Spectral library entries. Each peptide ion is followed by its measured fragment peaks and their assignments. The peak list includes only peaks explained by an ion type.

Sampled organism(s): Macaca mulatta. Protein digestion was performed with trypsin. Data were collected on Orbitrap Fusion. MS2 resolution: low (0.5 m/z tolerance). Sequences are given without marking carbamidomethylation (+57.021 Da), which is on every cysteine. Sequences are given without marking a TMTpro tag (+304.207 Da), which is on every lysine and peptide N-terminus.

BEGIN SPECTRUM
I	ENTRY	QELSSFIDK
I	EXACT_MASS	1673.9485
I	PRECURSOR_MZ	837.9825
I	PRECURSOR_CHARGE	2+
Ion m/z,Rel. Int.,Annotation
1224.61,100,b8
451.30,60,y1
1000.51,37,y6
1109.56,31,b7
675.37,31,b3
566.31,30,y2
1242.64,29,y8
913.52,24,y5
562.26,23,b2
828.92,23,prec-H2O(2+)
762.35,23,b4
1113.53,22,y7
679.41,17,y3
996.43,17,b6
826.42,16,y4
433.21,14,b1
1110.63,11,b7+i
978.48,10,b6-H2O
452.36,7,y1+i
1243.68,6,y8+i
979.62,6,b6-H2O+i
1001.56,6,y6+i
647.27,6,a3
849.38,5,b5
680.51,4,y3+i
734.41,4,a4
831.47,4,b5-H2O
END SPECTRUM
Reliability: confident, 99%

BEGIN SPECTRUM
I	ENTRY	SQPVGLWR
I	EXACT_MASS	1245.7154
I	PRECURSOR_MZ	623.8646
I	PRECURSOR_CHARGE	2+
Ion m/z,Rel. Int.,Annotation
886.57,100,b6
727.41,75,y6
520.29,54,b2
614.82,50,prec-H2O(2+)
1072.59,45,b7
716.50,43,b4
855.52,42,y7
773.43,31,b5
392.25,25,b1
728.36,25,y6+i
531.28,20,y4
344.17,19,y2-NH3
514.32,17,y4-NH3
502.25,15,b2-H2O
1073.47,13,b7+i
710.35,11,y6-NH3
688.40,11,a4
856.48,9,y7+i
521.29,8,b2+i
361.15,7,y2
END SPECTRUM
Reliability: confident, 99%